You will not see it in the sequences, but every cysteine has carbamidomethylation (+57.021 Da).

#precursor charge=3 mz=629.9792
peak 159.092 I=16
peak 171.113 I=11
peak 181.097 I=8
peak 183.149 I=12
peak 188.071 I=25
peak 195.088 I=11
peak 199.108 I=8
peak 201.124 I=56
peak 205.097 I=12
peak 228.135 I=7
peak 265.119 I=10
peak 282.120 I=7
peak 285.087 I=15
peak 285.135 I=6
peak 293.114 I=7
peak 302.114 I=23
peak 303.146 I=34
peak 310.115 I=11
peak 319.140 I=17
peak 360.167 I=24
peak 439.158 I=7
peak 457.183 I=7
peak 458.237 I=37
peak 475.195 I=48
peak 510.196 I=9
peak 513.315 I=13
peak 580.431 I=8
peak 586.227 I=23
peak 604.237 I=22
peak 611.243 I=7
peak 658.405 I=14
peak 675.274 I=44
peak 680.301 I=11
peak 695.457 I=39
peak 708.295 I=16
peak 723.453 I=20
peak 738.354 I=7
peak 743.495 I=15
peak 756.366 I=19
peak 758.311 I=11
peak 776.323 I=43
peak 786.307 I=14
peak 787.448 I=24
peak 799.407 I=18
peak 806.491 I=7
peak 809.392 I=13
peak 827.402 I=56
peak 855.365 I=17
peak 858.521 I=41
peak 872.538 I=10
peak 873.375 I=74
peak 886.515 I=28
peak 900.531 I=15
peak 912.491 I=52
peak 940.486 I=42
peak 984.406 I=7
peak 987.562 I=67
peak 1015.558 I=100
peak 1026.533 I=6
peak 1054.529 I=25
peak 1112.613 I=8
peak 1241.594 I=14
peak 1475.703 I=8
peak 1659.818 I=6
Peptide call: DLKRPIYEPTAEN[Deamidated]GHF
Probability: 0.99
Alternative assignments: none
Molecular formula: C85H126N22O27
Share of listed intensity explained: 58%
Cleavages seen: 11 of 15
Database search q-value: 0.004
Source protein: Probable S-adenosylmethionine synthase 4 (sams-4, P50306)
Residues: 353-368
Order not shown by the fragments: D1-L2, K3-R4, P5-I6, H15-F16
Assigned peaks: b8 at 1015.558 | y8 at 873.375 | a8 at 987.562 | a2 at 201.124 | y4 at 475.195 | y6 at 675.274 | y7 at 776.323 | a7 at 858.521 | a6 at 695.457 | y2 at 303.146 | b7 at 886.515 | y3 at 360.167 | y5-H2O at 586.227 | y5 at 604.237 | b6 at 723.453 | y8-H2O at 855.365 | b4 at 513.315 | internal PT-CO at 171.113 | y7-H2O at 758.311 | internal GH at 195.088 | internal N[Deamidated]GH at 310.115 | internal YE-CO at 265.119 | internal PT at 199.108 | b9 at 1112.613 | internal PT-H2O at 181.097 | internal YE at 293.114 | y4-H2O at 457.183 | y9-H2O at 984.406 | internal EN[Deamidated]GH at 439.158 | y2-H2O at 285.135 | y14 at 1659.818

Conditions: Derived from Caenorhabditis elegans. The sample: strain: syp-4::ha(ie29); gfp::cosa-1(meIs8); genotype: HA-tagged SYP-4, GFP-tagged COSA-1; material: meiotic nuclei from germline; time: young adult (48 hours after L1); medium: peptone-enriched nematode growth medium with E. coli OP50; treatment: bait: anti-HA antibody (SYP-4::HA); extract: anti-HA immunoprecipitation, in-gel digestion. The digest was prepared with chymotrypsin.